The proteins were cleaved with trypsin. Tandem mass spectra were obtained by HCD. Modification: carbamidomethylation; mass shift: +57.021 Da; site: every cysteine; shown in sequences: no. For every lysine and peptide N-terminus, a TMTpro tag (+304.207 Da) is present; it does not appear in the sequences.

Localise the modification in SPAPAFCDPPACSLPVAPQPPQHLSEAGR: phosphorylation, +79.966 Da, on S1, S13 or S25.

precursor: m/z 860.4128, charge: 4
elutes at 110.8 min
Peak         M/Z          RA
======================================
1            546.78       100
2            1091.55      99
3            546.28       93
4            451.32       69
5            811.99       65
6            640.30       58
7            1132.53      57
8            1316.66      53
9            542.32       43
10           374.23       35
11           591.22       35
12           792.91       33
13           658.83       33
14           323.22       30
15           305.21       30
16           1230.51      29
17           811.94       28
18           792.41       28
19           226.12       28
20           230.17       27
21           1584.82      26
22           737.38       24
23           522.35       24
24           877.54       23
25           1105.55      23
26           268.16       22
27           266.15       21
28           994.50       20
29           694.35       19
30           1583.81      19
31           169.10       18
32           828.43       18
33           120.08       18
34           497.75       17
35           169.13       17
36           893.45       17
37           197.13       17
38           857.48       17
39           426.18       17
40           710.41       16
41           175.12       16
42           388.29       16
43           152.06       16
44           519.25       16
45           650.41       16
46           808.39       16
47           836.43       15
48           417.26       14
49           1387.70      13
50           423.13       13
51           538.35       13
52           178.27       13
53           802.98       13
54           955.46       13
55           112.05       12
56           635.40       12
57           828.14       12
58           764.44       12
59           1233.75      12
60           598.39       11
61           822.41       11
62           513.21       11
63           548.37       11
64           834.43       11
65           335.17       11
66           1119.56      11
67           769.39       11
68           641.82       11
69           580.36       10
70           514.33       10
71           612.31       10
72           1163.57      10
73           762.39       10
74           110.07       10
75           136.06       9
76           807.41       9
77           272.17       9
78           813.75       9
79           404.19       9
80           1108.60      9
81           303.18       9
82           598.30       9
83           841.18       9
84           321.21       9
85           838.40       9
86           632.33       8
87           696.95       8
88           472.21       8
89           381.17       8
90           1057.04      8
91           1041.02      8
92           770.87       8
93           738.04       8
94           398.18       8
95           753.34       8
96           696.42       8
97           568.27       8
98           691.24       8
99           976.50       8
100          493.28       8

With the modification at S1, the peptide reads S[+79.9663]PAPAFCDPPACSLPVAPQPPQHLSEAGR. What is seen for b3 at 640.30, b5 at 808.39 and b8 at 1230.51 fits S1 and does not fit S13. Take y10 2+ at 546.28, b3 at 640.30 and y10 at 1091.55: this evidence fits S1 and not S25.

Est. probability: 99%
Peak assignments: 546.78 is y10 2+ iso1, 1091.55 is y10, 546.28 is y10 2+, 640.30 is b3, 1132.53 is b8-H3PO4, 1316.66 is y12, 542.32 is b3-H3PO4, 591.22 is internal PAFCD, 792.91 is y15 2+ iso1, 658.83 is y12 2+, 305.21 is whole tag, 1230.51 is b8, 792.41 is y15 2+, 1584.82 is y15 iso1, 268.16 is internal PVA, 266.15 is internal PAP, 994.50 is y9, 694.35 is y13 2+, 1583.81 is y15, 120.08 is imm(F), 497.75 is y9 2+, 857.48 is b6-H3PO4, 426.18 is internal PPAC, 710.41 is b5-H3PO4, 175.12 is y1, 519.25 is y5, 808.39 is b5, 1387.70 is y13, 423.13 is internal FCD, 955.46 is b6, 513.21 is internal PPACS, 769.39 is y7, 612.31 is a3, 110.07 is imm(H), 303.18 is y3, 632.33 is y6, 472.21 is b1, 381.17 is internal DPPA, 493.28 is internal PVAPQ